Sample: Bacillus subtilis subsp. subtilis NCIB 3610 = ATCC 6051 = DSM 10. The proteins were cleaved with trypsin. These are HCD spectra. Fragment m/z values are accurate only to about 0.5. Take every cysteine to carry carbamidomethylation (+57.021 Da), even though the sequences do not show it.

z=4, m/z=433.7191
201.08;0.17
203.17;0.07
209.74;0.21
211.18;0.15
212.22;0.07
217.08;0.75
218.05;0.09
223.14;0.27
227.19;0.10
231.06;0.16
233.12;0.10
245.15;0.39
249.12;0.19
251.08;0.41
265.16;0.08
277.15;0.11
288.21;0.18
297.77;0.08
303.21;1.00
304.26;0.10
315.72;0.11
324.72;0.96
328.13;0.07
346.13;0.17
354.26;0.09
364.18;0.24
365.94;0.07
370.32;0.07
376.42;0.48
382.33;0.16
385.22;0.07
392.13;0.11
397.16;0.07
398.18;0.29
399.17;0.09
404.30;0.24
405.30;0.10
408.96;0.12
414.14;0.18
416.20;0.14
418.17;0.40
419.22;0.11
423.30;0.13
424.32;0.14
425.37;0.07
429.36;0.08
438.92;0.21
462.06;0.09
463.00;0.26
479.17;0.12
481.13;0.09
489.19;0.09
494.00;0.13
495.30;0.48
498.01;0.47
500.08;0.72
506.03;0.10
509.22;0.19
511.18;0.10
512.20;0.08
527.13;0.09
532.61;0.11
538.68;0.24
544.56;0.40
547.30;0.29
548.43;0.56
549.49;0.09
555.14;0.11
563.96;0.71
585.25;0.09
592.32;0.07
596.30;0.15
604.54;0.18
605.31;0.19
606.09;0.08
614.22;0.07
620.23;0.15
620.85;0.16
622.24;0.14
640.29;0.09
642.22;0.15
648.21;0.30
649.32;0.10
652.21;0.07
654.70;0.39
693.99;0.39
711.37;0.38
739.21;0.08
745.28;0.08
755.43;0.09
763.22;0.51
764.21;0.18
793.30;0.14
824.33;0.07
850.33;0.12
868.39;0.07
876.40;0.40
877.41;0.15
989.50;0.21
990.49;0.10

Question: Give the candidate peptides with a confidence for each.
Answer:
1. TDEFLHIIDTEDKR (very strong)

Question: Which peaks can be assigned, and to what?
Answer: 303.21 y2, 217.08 b2, 563.96 y9^2+, 763.22 y6, 495.30 y8^2+, 376.42 y9^3+, 544.56 y13^3+, 418.17 y3, 876.40 y7, 693.99 y11^2+, 648.21 y5, 547.30 y4, 989.50 y8, 438.92 y7^2+, 764.21 y6 13C, 346.13 b3, 382.33 y6^2+, 877.41 y7 13C, 620.23 y10^2+, 419.22 y3 13C, 649.32 y5 13C, 990.49 y8 13C, 745.28 y6-H2O, 328.13 b3-H2O